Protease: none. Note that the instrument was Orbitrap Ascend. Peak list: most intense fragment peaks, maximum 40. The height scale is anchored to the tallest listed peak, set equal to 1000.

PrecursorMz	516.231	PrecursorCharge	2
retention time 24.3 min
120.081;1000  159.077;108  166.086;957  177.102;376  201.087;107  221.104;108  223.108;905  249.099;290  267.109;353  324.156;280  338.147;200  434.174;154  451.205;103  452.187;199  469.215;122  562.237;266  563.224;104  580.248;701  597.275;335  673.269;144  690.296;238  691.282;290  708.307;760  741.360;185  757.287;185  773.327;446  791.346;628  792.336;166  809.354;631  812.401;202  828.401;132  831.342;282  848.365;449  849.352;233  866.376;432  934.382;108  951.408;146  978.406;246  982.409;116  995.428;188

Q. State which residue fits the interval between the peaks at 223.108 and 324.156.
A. For a gap of 101.048, the match is threonine (T), with residue mass 101.048.

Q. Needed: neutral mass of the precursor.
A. M = (m/z − 1.00728) × 2 = 1030.447 Da.

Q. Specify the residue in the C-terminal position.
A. Phenylalanine (F).

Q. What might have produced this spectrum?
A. EHANQQTGF
Confidence in the match: almost certain

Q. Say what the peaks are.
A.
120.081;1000[immonium F]  159.077;108[TG internal]  166.086;957[y(1)]  177.102;376[none]  201.087;107[none]  221.104;108[none]  223.108;905[y(2)]  249.099;290[b(2)-H2O]  267.109;353[b(2)]  324.156;280[y(3)]  338.147;200[b(3)]  434.174;154[b(4)-H2O]  451.205;103[HANQ internal]  452.187;199[b(4)]  469.215;122[none]  562.237;266[b(5)-H2O]  563.224;104[b(5)-NH3]  580.248;701[b(5)]  597.275;335[none]  673.269;144[none]  690.296;238[b(6)-H2O]  691.282;290[b(6)-NH3]  708.307;760[b(6)]  741.360;185[none]  757.287;185[none]  773.327;446[none]  791.346;628[b(7)-H2O]  792.336;166[none]  809.354;631[b(7)]  812.401;202[none]  828.401;132[none]  831.342;282[none]  848.365;449[b(8)-H2O]  849.352;233[b(8)-NH3]  866.376;432[b(8)]  934.382;108[none]  951.408;146[none]  978.406;246[none]  982.409;116[none]  995.428;188[none]

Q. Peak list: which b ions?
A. b2, b3, b4, b5, b6, b7 and b8.